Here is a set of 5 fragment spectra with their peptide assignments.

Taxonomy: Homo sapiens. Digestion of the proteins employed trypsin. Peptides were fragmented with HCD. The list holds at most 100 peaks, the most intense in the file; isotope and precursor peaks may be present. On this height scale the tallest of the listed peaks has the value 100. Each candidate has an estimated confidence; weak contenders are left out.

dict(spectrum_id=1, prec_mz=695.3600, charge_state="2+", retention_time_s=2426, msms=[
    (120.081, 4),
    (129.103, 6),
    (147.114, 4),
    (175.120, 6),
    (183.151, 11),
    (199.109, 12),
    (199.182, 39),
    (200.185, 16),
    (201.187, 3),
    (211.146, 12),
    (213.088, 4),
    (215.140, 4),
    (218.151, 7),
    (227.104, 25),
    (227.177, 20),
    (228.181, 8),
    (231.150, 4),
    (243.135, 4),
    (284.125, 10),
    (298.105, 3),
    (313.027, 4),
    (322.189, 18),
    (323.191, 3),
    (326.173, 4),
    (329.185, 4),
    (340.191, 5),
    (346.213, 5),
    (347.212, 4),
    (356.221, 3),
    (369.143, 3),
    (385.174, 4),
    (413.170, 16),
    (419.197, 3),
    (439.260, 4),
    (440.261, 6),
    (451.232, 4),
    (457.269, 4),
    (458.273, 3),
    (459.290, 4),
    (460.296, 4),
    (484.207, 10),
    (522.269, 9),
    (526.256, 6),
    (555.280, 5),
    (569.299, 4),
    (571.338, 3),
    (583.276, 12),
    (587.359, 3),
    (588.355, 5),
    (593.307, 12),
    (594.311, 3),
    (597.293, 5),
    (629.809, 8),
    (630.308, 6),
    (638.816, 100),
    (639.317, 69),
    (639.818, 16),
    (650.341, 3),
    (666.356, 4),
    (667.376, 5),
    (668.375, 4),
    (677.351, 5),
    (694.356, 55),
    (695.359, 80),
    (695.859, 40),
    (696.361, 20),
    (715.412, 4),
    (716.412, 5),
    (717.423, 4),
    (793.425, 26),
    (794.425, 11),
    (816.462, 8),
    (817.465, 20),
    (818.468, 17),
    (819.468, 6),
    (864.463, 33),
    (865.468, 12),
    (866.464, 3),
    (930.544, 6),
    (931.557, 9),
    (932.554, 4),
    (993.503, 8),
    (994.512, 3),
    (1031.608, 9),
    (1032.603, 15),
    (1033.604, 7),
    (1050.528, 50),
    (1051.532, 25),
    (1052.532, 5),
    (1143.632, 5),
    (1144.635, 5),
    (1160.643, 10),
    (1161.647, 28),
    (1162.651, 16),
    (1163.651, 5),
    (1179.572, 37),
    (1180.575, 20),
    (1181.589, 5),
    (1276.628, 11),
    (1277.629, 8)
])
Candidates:
1. IPEGEAVTAAEFR (confident, 99%)
Annotation:
* 120.081 = imm F
* 175.120 = y1
* 183.151 = a2
* 199.109 = internal PE-CO
* 211.146 = b2
* 227.104 = internal PE
* 284.125 = internal PEG
* 322.189 = y2
* 323.191 = y2 isotope
* 340.191 = b3
* 413.170 = internal PEGE
* 419.197 = internal AAEF
* 451.232 = y3
* 484.207 = internal PEGEA
* 522.269 = y4
* 526.256 = b5
* 569.299 = a6
* 583.276 = internal PEGEAV
* 593.307 = y5
* 594.311 = y5 isotope
* 597.293 = b6
* 629.809 = y12-H2O^2+
* 630.308 = y12-H2O^2+ isotope
* 638.816 = y12^2+
* 639.317 = y12^2+ isotope
* 639.818 = y12^2+ 2nd isotope
* 695.359 = precursor^2+
* 695.859 = precursor^2+ isotope
* 696.361 = precursor^2+ 2nd isotope
* 793.425 = y7
* 794.425 = y7 isotope
* 864.463 = y8
* 865.468 = y8 isotope
* 866.464 = y8 2nd isotope
* 993.503 = y9
* 994.512 = y9 isotope
* 1050.528 = y10
* 1051.532 = y10 isotope
* 1052.532 = y10 2nd isotope
* 1179.572 = y11
* 1180.575 = y11 isotope
* 1276.628 = y12
* 1277.629 = y12 isotope

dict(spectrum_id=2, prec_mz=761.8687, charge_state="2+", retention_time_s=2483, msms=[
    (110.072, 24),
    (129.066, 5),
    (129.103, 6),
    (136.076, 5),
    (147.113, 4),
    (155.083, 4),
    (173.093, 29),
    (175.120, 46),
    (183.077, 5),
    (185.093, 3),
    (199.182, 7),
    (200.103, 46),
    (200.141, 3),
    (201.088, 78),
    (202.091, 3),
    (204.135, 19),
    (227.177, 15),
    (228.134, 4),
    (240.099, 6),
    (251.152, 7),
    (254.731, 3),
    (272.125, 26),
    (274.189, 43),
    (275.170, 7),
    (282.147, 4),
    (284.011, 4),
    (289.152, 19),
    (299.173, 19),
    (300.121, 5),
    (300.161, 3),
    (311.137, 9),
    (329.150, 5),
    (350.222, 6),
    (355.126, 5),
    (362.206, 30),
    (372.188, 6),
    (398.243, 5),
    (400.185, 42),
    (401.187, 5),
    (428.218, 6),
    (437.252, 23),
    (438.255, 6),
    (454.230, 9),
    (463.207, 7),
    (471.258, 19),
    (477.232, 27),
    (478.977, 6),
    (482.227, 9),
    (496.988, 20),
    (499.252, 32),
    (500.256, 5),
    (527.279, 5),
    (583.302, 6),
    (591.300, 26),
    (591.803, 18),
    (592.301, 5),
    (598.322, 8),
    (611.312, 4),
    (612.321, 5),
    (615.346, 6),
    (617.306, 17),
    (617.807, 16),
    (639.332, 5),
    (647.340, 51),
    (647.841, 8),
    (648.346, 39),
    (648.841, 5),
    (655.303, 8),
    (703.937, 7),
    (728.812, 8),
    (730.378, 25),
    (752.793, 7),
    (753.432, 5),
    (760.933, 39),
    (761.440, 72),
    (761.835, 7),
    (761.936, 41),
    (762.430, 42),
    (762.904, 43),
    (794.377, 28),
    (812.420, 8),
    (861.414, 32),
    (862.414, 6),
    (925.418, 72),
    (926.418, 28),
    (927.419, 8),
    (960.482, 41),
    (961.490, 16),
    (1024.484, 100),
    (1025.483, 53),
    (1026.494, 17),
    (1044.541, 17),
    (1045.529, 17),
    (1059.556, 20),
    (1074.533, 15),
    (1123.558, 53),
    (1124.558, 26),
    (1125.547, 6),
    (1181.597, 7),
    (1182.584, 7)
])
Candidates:
1. AEAQVVMM[Oxidation]GLDSAGK (confident, 98%)
Annotation:
* 129.066 = internal AG
* 129.103 = y1-H2O
* 147.113 = y1
* 173.093 = a2
* 183.077 = b2-H2O
* 200.103 = internal AQ
* 200.141 = internal QV-CO
* 201.088 = b2
* 202.091 = b2 isotope
* 204.135 = y2
* 228.134 = internal QV
* 272.125 = b3
* 275.170 = y3
* 299.173 = internal AQV
* 362.206 = y4
* 372.188 = a4
* 398.243 = internal AQVV
* 400.185 = b4
* 401.187 = b4 isotope
* 428.218 = internal EAQV
* 463.207 = y9^2+
* 471.258 = a5
* 477.232 = y5
* 482.227 = b5-NH3
* 499.252 = b5
* 500.256 = b5 isotope
* 598.322 = b6
* 617.306 = y12-H2O^2+
* 617.807 = y12-H2O^2+ isotope
* 647.340 = y7
* 648.346 = y7 isotope
* 730.378 = y8-CH4SO
* 794.377 = y8
* 861.414 = y9-CH4SO
* 862.414 = y9-CH4SO isotope
* 925.418 = y9
* 926.418 = y9 isotope
* 927.419 = y9 2nd isotope
* 960.482 = y10-CH4SO
* 961.490 = y10-CH4SO isotope
* 1024.484 = y10
* 1025.483 = y10 isotope
* 1026.494 = y10 2nd isotope
* 1059.556 = y11-CH4SO
* 1123.558 = y11
* 1124.558 = y11 isotope

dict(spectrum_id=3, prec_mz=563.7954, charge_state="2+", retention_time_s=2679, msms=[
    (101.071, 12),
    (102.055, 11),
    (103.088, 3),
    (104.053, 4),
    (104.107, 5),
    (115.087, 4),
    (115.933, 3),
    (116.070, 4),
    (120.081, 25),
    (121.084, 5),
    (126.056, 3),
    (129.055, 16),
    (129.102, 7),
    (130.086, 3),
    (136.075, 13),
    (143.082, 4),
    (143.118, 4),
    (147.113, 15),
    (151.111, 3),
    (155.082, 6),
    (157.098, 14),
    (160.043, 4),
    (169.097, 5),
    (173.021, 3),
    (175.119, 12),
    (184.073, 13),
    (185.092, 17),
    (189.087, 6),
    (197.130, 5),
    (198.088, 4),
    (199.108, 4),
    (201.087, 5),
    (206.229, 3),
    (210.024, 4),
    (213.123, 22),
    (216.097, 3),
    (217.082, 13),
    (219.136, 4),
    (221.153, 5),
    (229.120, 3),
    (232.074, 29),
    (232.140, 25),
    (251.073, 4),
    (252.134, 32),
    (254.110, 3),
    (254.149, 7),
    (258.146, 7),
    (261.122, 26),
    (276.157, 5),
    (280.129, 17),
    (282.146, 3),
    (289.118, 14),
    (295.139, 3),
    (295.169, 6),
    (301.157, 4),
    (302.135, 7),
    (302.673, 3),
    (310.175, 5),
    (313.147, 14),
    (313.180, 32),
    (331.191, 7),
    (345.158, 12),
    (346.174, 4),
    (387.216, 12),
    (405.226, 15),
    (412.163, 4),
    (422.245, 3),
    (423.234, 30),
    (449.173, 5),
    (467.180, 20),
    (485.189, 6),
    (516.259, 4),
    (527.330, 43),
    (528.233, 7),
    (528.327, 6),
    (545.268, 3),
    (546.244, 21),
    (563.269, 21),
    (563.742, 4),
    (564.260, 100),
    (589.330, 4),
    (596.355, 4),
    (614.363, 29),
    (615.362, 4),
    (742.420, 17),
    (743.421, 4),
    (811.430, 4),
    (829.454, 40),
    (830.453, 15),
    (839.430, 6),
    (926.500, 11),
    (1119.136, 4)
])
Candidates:
1. [Acetyl]-GTPSQSPVVGR (confident, 99%)
Annotation:
* 101.071 = imm Q
* 175.119 = y1
* 201.087 = b2
* 232.140 = y2
* 280.129 = b3-H2O
* 527.330 = y5
* 596.355 = y6-H2O
* 614.363 = y6
* 615.362 = y6 isotope
* 742.420 = y7
* 743.421 = y7 isotope
* 829.454 = y8
* 830.453 = y8 isotope
* 926.500 = y9

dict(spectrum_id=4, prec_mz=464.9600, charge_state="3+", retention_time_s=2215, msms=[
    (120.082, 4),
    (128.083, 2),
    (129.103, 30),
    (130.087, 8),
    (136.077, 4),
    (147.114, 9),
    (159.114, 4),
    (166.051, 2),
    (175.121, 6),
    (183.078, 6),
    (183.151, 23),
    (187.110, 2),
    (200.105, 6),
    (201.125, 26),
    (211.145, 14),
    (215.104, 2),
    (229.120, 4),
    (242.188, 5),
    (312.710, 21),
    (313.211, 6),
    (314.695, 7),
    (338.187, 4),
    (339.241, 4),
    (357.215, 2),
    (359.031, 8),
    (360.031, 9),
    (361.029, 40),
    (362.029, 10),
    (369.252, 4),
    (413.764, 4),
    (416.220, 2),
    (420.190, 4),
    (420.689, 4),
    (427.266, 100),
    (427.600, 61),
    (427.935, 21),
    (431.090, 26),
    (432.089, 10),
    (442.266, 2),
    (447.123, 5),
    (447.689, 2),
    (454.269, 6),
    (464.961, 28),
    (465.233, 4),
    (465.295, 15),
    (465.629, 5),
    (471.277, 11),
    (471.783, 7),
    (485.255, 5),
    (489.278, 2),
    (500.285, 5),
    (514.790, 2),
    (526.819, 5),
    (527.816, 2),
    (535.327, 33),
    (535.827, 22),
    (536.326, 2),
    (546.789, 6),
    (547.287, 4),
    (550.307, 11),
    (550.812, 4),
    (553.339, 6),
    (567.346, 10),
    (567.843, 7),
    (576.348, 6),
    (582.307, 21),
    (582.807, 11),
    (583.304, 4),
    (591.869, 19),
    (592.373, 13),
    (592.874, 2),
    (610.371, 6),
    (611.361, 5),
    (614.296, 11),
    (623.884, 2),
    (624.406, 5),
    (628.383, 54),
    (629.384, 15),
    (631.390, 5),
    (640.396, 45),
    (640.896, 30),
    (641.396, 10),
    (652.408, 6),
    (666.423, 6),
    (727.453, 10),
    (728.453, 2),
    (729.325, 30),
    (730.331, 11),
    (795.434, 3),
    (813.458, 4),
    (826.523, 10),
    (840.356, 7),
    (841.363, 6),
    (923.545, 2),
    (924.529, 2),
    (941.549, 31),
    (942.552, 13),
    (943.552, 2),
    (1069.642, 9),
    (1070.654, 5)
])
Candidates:
1. IPLKDVVPRVEK (confident, 99%)
Annotation:
* 129.103 = y1-H2O
* 130.087 = y1-NH3
* 147.114 = y1
* 183.151 = a2
* 211.145 = b2
* 314.695 = y5^2+
* 339.241 = internal PLK
* 357.215 = y3-H2O
* 413.764 = y7^2+
* 427.266 = y11^3+
* 427.600 = y11^3+ isotope
* 427.935 = y11^3+ 2nd isotope
* 442.266 = internal KDVV
* 454.269 = internal PLKD
* 464.961 = precursor^3+
* 465.295 = precursor^3+ isotope
* 465.629 = precursor^3+ 2nd isotope
* 471.277 = y8^2+
* 471.783 = y8^2+ isotope
* 526.819 = y9-NH3^2+
* 535.327 = y9^2+
* 535.827 = y9^2+ isotope
* 536.326 = y9^2+ 2nd isotope
* 553.339 = internal PLKDV
* 591.869 = y10^2+
* 592.373 = y10^2+ isotope
* 592.874 = y10^2+ 2nd isotope
* 610.371 = y5-H2O
* 611.361 = y5-NH3
* 623.884 = b11^2+
* 628.383 = y5
* 629.384 = y5 isotope
* 631.390 = y11-H2O^2+
* 640.396 = y11^2+
* 640.896 = y11^2+ isotope
* 641.396 = y11^2+ 2nd isotope
* 652.408 = internal PLKDVV
* 666.423 = b6
* 727.453 = y6
* 728.453 = y6 isotope
* 826.523 = y7
* 923.545 = y8-H2O
* 924.529 = y8-NH3
* 941.549 = y8
* 942.552 = y8 isotope
* 943.552 = y8 2nd isotope
* 1069.642 = y9
* 1070.654 = y9 isotope

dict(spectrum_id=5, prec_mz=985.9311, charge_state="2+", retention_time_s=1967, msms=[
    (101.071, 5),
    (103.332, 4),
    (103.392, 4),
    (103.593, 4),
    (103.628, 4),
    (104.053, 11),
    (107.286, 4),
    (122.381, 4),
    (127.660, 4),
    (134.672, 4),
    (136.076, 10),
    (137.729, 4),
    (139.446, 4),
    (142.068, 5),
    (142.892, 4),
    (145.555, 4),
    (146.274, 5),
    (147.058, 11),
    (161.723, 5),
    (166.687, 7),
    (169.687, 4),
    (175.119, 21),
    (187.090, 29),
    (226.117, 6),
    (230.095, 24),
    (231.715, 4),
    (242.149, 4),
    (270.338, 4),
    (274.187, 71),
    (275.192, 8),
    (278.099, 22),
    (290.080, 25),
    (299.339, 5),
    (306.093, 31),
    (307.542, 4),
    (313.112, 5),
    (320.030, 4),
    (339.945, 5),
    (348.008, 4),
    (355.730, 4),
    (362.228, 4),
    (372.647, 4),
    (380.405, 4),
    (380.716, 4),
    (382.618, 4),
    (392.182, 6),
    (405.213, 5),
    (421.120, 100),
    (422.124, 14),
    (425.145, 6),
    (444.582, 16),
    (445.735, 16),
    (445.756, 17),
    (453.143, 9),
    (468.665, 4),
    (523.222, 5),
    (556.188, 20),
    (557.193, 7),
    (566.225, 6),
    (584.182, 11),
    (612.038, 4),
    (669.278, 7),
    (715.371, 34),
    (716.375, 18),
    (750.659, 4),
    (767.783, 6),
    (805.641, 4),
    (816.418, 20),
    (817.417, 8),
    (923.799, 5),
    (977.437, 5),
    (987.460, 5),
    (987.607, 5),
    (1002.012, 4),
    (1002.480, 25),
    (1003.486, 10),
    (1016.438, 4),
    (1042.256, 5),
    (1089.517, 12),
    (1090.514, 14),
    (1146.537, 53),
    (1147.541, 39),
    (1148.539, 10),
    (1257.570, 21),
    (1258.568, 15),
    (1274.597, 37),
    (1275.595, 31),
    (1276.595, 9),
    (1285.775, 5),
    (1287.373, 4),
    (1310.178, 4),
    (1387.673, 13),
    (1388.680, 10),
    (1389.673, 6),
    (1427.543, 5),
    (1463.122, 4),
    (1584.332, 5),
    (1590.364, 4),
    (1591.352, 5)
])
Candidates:
1. [Carbamyl]-MMDYLQGSGETPQTDVR (confident, 99%)
Annotation:
* 101.071 = imm Q
* 104.053 = imm M
* 136.076 = imm Y
* 147.058 = a1
* 175.119 = y1
* 226.117 = internal PQ
* 242.149 = internal LQ
* 274.187 = y2
* 275.192 = y2 isotope
* 278.099 = a2
* 306.093 = b2
* 392.182 = internal DYL
* 405.213 = internal YLQ
* 421.120 = b3
* 422.124 = b3 isotope
* 523.222 = internal MDYL
* 556.188 = a4
* 557.193 = a4 isotope
* 584.182 = b4
* 715.371 = y6
* 716.375 = y6 isotope
* 816.418 = y7
* 817.417 = y7 isotope
* 1002.480 = y9
* 1003.486 = y9 isotope
* 1089.517 = y10
* 1090.514 = y10 isotope
* 1146.537 = y11
* 1147.541 = y11 isotope
* 1148.539 = y11 2nd isotope
* 1257.570 = y12-NH3
* 1258.568 = y12-NH3 isotope
* 1274.597 = y12
* 1275.595 = y12 isotope
* 1276.595 = y12 2nd isotope
* 1387.673 = y13
* 1388.680 = y13 isotope
* 1389.673 = y13 2nd isotope